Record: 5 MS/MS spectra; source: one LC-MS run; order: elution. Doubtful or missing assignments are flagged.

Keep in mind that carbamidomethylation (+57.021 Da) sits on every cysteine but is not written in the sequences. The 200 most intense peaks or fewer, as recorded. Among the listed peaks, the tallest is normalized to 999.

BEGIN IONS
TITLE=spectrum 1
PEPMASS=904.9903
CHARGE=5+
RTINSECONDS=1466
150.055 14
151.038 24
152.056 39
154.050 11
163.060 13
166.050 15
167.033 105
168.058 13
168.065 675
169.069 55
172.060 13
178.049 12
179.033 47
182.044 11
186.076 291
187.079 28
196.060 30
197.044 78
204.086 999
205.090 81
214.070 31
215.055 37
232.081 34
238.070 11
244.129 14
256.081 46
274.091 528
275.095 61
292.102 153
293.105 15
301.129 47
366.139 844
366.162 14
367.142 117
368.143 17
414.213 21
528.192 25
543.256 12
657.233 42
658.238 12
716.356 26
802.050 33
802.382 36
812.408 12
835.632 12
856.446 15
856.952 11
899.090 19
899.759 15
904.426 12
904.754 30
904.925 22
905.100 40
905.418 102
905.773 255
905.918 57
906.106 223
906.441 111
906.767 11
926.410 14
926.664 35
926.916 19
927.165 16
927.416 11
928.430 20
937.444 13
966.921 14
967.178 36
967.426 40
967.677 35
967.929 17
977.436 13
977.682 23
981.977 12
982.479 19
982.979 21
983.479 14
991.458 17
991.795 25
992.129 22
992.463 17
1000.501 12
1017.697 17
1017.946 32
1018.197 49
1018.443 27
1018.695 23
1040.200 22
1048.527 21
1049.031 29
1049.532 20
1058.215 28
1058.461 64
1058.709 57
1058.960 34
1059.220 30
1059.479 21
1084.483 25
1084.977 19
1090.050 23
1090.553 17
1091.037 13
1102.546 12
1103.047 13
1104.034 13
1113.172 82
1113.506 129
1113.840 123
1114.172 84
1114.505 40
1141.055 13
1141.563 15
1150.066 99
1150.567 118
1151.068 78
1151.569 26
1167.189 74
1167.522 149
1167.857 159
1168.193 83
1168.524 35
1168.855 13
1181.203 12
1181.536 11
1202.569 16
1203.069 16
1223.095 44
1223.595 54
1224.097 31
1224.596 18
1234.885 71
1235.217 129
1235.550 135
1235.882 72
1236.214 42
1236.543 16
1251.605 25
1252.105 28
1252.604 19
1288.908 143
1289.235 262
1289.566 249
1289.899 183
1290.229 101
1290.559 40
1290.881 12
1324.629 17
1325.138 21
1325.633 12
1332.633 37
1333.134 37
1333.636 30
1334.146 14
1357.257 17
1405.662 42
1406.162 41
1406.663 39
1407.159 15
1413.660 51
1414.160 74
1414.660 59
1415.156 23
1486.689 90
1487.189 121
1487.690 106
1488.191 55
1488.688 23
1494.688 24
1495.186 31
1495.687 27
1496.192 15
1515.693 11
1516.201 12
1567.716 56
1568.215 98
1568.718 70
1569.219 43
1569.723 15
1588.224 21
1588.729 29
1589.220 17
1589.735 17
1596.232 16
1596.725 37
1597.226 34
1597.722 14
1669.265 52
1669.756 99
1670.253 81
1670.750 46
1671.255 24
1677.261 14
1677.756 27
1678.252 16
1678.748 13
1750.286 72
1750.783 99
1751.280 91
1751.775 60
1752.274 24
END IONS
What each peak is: no ion series assigned
Call: no peptide assigned

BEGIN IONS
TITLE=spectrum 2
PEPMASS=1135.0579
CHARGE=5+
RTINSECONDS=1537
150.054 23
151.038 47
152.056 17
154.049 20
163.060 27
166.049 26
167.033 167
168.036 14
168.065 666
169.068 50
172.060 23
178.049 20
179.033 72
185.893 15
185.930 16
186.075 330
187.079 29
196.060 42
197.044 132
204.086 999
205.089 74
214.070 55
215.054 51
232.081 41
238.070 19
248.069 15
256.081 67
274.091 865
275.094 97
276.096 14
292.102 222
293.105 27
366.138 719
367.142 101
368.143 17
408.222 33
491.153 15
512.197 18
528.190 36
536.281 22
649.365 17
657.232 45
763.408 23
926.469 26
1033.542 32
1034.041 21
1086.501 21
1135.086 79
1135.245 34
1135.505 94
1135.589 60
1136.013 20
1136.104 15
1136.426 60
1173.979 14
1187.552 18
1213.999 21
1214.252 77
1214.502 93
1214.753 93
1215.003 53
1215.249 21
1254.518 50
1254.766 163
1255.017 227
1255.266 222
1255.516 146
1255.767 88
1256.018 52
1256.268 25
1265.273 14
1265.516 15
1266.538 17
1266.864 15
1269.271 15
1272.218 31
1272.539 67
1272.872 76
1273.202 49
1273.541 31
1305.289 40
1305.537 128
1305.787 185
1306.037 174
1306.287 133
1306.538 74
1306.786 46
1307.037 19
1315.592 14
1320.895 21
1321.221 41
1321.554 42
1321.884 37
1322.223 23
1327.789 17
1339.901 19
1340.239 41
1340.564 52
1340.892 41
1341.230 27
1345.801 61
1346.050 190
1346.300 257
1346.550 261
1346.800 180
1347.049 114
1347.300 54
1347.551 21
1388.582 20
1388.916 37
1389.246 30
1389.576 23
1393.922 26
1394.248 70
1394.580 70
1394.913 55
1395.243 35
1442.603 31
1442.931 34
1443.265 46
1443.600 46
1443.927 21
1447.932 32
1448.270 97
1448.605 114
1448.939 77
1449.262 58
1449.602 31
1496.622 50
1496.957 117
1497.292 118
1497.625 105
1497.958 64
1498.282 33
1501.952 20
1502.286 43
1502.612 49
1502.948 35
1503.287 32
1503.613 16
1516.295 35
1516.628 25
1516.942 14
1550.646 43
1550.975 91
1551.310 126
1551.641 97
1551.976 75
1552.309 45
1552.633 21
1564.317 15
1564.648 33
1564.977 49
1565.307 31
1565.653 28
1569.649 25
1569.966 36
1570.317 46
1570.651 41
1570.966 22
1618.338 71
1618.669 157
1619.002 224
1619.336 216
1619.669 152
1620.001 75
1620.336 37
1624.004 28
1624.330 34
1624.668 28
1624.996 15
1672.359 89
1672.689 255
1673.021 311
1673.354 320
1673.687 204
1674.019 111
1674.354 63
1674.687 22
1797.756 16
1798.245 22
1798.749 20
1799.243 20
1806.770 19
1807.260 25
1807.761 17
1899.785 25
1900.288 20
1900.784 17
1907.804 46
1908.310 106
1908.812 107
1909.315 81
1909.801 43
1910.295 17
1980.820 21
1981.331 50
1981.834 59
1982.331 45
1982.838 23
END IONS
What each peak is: 408.222 y4, 536.281 y5 +Q, 649.365 y6 +L, 763.408 y7 +N, 926.469 y8 +Y, 1086.501 y9 +C, 1187.552 y10 +T, 248.069 b2 +SC, 491.153 b4 +QD, 1254.518 b20-H2O++, 168.065 HexNAc-2H2O, 186.075 HexNAc-H2O, 204.086 HexNAc, 274.091 NeuAc-H2O, 292.102 NeuAc, 366.138 HexHexNAc, 512.197 HexHexNAcFuc, 528.190 Hex2HexNAc, 657.232 HexHexNAcNeuAc, 1320.895 Y1+Fuc+++, 1339.901 Y2+++, 1388.582 Y2+Fuc+++, 1393.922 Y3+++, 1447.932 Y4+++, 1501.952 Y5+++, 1907.804 Y1++, 1980.820 Y1+Fuc++, 169.068 HexNAc-2H2O iso1, 187.079 HexNAc-H2O iso1, 205.089 HexNAc iso1, 275.094 NeuAc-H2O iso1, 276.096 NeuAc-H2O iso2, 293.105 NeuAc iso1, 367.142 HexHexNAc iso1, 368.143 HexHexNAc iso2, 1321.221 Y1+Fuc+++ iso1, 1321.554 Y1+Fuc+++ iso2, 1321.884 Y1+Fuc+++ iso3, 1340.239 Y2+++ iso1, 1340.564 Y2+++ iso2, 1340.892 Y2+++ iso3, 1388.916 Y2+Fuc+++ iso1, 1389.246 Y2+Fuc+++ iso2, 1389.576 Y2+Fuc+++ iso3, 1394.248 Y3+++ iso1, 1394.580 Y3+++ iso2, 1394.913 Y3+++ iso3, 1448.270 Y4+++ iso1, 1448.605 Y4+++ iso2, 1448.939 Y4+++ iso3, 1502.286 Y5+++ iso1, 1502.612 Y5+++ iso2, 1502.948 Y5+++ iso3, 1908.310 Y1++ iso1, 1908.812 Y1++ iso2, 1909.315 Y1++ iso3, 1981.331 Y1+Fuc++ iso1, 1981.834 Y1+Fuc++ iso2, 1982.331 Y1+Fuc++ iso3
Call: SCQDINECEHRNHTCNLQQTCYNLQGGFK with an N-glycan of composition HexNAc4Hex5Fuc1NeuAc1 (+2059.735 Da) (unlocalised)
Probability: 90%
Lower-ranked matches: none in contention

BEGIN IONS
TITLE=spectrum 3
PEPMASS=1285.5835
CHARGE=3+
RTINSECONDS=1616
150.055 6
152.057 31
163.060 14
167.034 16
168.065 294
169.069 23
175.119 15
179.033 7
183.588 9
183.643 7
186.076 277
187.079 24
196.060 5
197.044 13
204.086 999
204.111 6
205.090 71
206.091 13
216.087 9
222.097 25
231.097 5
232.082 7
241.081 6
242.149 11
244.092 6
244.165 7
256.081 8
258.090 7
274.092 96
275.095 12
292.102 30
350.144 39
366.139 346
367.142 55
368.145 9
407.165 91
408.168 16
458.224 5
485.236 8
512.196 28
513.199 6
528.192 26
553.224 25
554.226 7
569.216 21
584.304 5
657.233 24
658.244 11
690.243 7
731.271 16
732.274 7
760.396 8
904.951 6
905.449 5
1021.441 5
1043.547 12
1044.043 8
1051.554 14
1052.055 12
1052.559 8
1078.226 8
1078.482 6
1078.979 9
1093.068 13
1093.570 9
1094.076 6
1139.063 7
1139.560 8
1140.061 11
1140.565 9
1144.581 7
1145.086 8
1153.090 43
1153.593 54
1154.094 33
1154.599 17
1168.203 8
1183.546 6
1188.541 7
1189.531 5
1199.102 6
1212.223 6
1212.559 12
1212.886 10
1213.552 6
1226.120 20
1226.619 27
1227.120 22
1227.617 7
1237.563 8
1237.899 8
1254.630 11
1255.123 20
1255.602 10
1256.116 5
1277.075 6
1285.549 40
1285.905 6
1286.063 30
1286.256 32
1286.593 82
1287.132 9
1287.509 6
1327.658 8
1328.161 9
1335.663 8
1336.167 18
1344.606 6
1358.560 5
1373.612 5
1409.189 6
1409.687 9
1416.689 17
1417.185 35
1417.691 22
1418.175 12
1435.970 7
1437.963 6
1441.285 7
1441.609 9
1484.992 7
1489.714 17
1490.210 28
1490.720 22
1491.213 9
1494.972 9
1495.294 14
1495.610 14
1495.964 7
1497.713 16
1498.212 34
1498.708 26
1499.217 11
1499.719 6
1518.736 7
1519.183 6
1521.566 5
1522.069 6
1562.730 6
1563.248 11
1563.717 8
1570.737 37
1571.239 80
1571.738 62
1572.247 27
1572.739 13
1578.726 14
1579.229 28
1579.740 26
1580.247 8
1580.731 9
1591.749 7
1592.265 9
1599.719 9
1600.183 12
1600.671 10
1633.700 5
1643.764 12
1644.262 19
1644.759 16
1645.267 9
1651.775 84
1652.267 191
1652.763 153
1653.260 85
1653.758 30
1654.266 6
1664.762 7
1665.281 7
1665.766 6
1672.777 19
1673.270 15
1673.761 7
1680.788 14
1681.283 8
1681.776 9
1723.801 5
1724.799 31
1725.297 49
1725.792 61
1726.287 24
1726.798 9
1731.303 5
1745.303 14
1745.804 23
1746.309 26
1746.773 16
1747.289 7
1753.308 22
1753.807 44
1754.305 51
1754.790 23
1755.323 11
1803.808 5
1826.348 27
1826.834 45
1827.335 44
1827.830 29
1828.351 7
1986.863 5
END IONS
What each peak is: no ion series assigned
Call: no reliable match

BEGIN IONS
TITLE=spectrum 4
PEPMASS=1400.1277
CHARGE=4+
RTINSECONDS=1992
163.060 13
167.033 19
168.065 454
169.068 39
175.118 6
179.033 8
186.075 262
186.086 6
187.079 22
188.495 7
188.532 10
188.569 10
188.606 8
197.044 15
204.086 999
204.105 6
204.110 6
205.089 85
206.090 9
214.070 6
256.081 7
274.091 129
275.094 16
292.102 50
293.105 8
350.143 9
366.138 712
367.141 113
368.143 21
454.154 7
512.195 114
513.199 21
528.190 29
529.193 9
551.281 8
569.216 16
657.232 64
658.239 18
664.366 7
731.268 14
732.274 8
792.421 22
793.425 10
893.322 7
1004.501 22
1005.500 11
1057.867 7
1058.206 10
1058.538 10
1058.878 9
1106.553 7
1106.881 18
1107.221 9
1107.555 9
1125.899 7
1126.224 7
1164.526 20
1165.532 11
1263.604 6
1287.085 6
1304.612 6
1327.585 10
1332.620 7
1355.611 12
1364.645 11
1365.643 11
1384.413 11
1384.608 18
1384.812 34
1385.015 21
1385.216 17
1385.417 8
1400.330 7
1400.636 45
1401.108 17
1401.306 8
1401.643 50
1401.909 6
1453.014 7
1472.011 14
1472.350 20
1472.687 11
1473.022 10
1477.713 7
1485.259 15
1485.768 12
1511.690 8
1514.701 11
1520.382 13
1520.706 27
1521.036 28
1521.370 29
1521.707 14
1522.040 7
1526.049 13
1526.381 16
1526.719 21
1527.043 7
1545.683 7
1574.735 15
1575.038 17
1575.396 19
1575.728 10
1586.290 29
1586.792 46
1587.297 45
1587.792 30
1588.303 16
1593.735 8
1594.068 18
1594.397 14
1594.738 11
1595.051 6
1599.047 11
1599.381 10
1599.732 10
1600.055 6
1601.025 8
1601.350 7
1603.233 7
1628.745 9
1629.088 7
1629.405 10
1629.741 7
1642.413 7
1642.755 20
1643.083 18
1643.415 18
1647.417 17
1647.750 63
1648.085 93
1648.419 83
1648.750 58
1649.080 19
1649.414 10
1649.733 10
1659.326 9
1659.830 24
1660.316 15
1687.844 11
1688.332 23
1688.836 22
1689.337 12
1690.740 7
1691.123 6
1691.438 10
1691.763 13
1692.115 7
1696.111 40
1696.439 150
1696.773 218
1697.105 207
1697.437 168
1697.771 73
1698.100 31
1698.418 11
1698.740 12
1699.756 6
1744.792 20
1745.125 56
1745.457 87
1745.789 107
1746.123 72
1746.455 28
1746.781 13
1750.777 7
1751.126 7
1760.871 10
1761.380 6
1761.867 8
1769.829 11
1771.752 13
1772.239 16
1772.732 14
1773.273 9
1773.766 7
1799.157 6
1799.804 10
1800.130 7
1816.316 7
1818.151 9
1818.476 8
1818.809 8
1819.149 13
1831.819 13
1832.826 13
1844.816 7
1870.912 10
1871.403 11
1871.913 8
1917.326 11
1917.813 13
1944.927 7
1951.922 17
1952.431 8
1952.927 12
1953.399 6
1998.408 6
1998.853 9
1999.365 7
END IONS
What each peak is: no ion series assigned
Call: unassigned

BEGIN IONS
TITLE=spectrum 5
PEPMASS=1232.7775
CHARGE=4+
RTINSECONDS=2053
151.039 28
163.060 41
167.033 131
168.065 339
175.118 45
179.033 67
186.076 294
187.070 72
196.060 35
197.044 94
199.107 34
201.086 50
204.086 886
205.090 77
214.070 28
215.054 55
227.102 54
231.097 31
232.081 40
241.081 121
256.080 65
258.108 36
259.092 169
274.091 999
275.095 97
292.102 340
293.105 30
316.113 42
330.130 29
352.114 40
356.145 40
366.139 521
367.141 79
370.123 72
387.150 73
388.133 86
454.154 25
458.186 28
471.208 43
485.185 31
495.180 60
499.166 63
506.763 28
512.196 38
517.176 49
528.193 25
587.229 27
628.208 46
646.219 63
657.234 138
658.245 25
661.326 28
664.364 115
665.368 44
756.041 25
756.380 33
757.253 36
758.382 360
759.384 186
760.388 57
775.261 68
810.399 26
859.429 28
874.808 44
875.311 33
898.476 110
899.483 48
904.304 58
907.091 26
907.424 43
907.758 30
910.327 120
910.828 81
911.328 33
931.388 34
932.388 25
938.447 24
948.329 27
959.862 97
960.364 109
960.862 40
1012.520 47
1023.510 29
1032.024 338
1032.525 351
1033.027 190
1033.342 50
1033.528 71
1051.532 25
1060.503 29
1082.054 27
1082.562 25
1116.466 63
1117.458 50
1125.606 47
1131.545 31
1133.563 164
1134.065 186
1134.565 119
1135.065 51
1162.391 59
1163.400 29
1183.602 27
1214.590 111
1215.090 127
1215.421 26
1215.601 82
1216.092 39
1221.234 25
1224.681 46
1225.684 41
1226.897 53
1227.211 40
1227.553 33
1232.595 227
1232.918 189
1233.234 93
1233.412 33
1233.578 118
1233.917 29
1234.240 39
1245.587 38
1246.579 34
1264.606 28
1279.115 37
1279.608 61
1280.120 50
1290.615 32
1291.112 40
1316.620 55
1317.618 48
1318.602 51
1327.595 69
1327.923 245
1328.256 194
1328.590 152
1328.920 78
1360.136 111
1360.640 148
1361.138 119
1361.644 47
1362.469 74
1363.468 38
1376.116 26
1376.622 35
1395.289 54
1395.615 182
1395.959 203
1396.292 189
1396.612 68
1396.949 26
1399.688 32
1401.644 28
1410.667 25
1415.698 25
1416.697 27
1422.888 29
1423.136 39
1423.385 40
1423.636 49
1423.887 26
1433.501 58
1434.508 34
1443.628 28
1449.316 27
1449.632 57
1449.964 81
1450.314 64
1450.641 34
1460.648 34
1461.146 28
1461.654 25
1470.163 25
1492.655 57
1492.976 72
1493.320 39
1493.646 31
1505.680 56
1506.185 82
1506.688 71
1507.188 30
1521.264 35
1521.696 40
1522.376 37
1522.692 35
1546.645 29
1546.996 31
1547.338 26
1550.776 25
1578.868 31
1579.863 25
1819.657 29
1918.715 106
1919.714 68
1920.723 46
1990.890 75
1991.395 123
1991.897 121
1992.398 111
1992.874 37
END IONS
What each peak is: 664.364 y6, 898.476 y8 +PH, 1012.520 y9 +N, 506.763 y9++, 1125.606 y10 +L, 1224.681 y11 +V, 1578.868 y15, 1032.024 y19++, 259.092 b2 +EE, 388.133 b3 +E, 517.176 b4 +E, 646.219 b5 +E, 775.261 b6 +E, 904.304 b7 +E, 1033.342 b8 +E, 1162.391 b9 +E, 1362.469 b11 +AE, 1433.501 b12 +A, 1819.657 b16, 1918.715 b17 +V, 1023.510 y19-NH3++, 241.081 b2-H2O, 370.123 b3-H2O, 499.166 b4-H2O, 628.208 b5-H2O, 757.253 b6-H2O, 231.097 a2, 168.065 HexNAc-2H2O, 186.076 HexNAc-H2O, 204.086 HexNAc, 274.091 NeuAc-H2O, 292.102 NeuAc, 366.139 HexHexNAc, 657.234 HexHexNAcNeuAc, 1327.595 Y0+++, 1395.289 Y1+++, 1990.890 Y0++, 187.070 internal-GE, 199.107 internal-PT, 201.086 internal-EA, 227.102 internal-PE, 258.108 internal-EAG, 316.113 internal-GEE, 330.130 internal-EEA, 356.145 internal-PEE, 387.150 internal-EAGE, 485.185 internal-PEEE, 205.090 HexNAc iso1, 275.095 NeuAc-H2O iso1, 293.105 NeuAc iso1, 367.141 HexHexNAc iso1, 665.368 y6 iso1, 899.483 y8 iso1, 1032.525 y19++ iso1, 1033.027 y19++ iso2, 1033.528 y19++ iso3, 1163.400 b9 iso1, 1225.684 y11 iso1, 1327.923 Y0+++ iso1, 1328.256 Y0+++ iso2, 1328.590 Y0+++ iso3, 1363.468 b11 iso1, 1395.615 Y1+++ iso1, 1395.959 Y1+++ iso2, 1396.292 Y1+++ iso3, 1434.508 b12 iso1, 1579.863 y15 iso1, 1919.714 b17 iso1, 1920.723 b17 iso2, 1991.395 Y0++ iso1, 1991.897 Y0++ iso2, 1992.398 Y0++ iso3
Call: EEEEEEEEEAEAGEEAVPEEEGPTVVLNPHPSLGYK with O-linked sugar of composition HexNAc1Hex1NeuAc2 (+947.323 Da); the site is not settled
Probability: 90%
Lower-ranked matches: none in contention

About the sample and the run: Enzyme: trypsin. The method of fragmentation was HCD.